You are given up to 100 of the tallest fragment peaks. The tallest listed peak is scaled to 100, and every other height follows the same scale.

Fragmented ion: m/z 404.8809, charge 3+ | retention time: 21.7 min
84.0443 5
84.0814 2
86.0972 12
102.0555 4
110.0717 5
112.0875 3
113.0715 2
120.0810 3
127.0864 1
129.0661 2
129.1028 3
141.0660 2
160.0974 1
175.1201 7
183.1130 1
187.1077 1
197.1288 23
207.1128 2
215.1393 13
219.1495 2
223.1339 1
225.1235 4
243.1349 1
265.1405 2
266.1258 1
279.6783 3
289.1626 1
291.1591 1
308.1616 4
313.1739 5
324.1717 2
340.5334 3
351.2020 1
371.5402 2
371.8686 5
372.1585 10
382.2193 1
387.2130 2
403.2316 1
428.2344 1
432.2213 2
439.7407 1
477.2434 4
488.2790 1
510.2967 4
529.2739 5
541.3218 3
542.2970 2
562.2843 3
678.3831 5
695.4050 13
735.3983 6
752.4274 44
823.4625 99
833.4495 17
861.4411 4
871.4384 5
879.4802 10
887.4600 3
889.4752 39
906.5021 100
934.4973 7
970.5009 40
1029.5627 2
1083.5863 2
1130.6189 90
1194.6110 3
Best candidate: ELM[+15.9949]AGHLRNR (confidence 0.99)
Monoisotopic mass: 1211.6193 Da
Mass error: +1.3 ppm
Backbone bonds with an ion: 9 of 9
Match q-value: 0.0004
Source protein: Calcium homeostasis endoplasmic reticulum protein (CHERP, Q8IWX8)
Location: 191-200
Assigned peaks:
- 84.04: immonium E-H2O
- 86.10: immonium L/I
- 102.06: a1
- 110.07: immonium H
- 112.09: immonium R-NH3
- 129.07: internal-AG
- 175.12: y1
- 215.14: a2
- 223.13: y3^2
- 225.12: b2-H2O
- 243.13: b2
- 266.13: internal-AGH
- 279.68: y4^2
- 289.16: y2
- 324.17: y8^3
- 372.16: b3-H2O
- 428.23: y3-NH3
- 477.24: y8-NH3^2
- 510.30: y9-CH4SO^2
- 541.32: y4-NH3
- 542.30: y9^2
- 678.38: y5-NH3
- 695.41: y5
- 735.40: y6-NH3
- 752.43: y6
- 823.46: y7
- 906.50: y8-CH4SO
- 970.50: y8
- 1083.59: y9

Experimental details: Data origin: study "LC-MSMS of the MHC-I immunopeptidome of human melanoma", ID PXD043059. The sample was taken from Homo sapiens. Conditions of this sample: extract: MHC class I immunoprecipitated peptides. Enzyme: none (no digestion step). Instrument for these spectra: orbitrap.